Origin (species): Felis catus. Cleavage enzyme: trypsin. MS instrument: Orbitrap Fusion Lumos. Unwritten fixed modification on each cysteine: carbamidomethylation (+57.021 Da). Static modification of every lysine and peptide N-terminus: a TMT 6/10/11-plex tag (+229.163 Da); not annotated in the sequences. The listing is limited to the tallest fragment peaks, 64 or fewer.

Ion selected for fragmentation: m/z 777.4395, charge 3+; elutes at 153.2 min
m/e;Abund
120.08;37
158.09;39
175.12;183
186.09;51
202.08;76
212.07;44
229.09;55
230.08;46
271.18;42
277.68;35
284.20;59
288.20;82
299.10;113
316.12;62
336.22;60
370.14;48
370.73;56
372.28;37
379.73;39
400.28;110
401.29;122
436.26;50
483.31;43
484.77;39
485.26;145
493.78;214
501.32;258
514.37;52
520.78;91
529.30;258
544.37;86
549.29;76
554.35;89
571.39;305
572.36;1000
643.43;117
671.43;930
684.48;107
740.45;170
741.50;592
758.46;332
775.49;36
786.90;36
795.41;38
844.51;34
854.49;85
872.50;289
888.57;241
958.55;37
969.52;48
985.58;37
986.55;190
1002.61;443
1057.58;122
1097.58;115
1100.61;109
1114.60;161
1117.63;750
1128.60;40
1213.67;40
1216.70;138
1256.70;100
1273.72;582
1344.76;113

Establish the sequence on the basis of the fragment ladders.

Precursor: m/z 777.4395; charge: 3+; neutral mass: 2329.297 Da.

The y ions, taken from the C-terminus, build up from water plus a proton (19.018):
y1 175.12: +156.10 = R
y2 288.20: +113.08 = L/I
y3 401.29: +113.09 = L/I
y4 514.37: +113.08 = L/I
y5 571.39: +57.02 = G
y6 684.48: +113.09 = L/I
y7 741.50: +57.02 = G
y8 888.57: +147.07 = F
y9 1002.61: +114.04 = N
y10 1117.63: +115.02 = D
y11 1216.70: +99.07 = V
y12 1273.72: +57.02 = G
y13 1344.76: +71.04 = A
From the last y ion up to MH+: 985.54 = an unread stretch

b ladder, starting at 1.007 for a proton, read from the N-terminus:
b2 400.28: +399.27 = a gap consistent with A + V, or G + L/I, after taking off the terminal +229.16
b3 501.32: +101.04 = T
b4 572.36: +71.04 = A
b5 671.43: +99.07 = V
b6 758.46: +87.03 = S
b7 872.50: +114.04 = N
b8 986.55: +114.05 = N
b9 1057.58: +71.03 = A
b10 1114.60: +57.02 = G
b11 1213.67: +99.07 = V

That gives [gap 399.27]TAVSNNAGVDNFGLGLLLR; these steps do not settle the rest. L is written for L/I.

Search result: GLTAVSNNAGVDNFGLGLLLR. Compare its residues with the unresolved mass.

- (+229.16)-GL: calculated 399.268, observed 399.27
Whole peptide: calculated 2329.296 Da, measured 2329.297.

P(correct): 99%
Ion assignments:
| m/z | ion |
|---|---|
| 120.08 | imm F |
| 158.09 | y1-NH3 |
| 175.12 | y1 |
| 186.09 | internal NA |
| 202.08 | internal SN |
| 229.09 | internal NN |
| 230.08 | internal DN |
| 271.18 | y2-NH3 |
| 284.20 | internal LGL |
| 288.20 | y2 |
| 316.12 | internal SNN |
| 372.28 | a2 |
| 400.28 | b2 |
| 401.29 | y3 |
| 483.31 | b3-H2O |
| 501.32 | b3 |
| 514.37 | y4 |
| 544.37 | a4 |
| 554.35 | b4-H2O |
| 571.39 | y5 |
| 572.36 | b4 |
| 643.43 | a5 |
| 671.43 | b5 |
| 684.48 | y6 |
| 740.45 | b6-H2O |
| 741.50 | y7 |
| 758.46 | b6 |
| 844.51 | a7 |
| 854.49 | b7-H2O |
| 872.50 | b7 |
| 888.57 | y8 |
| 958.55 | a8 |
| 969.52 | b8-NH3 |
| 985.58 | y9-NH3 |
| 986.55 | b8 |
| 1002.61 | y9 |
| 1057.58 | b9 |
| 1097.58 | b10-NH3 |
| 1100.61 | y10-NH3 |
| 1114.60 | b10 |
| 1117.63 | y10 |
| 1213.67 | b11 |
| 1216.70 | y11 |
| 1256.70 | y12-NH3 |
| 1273.72 | y12 |
| 1344.76 | y13 |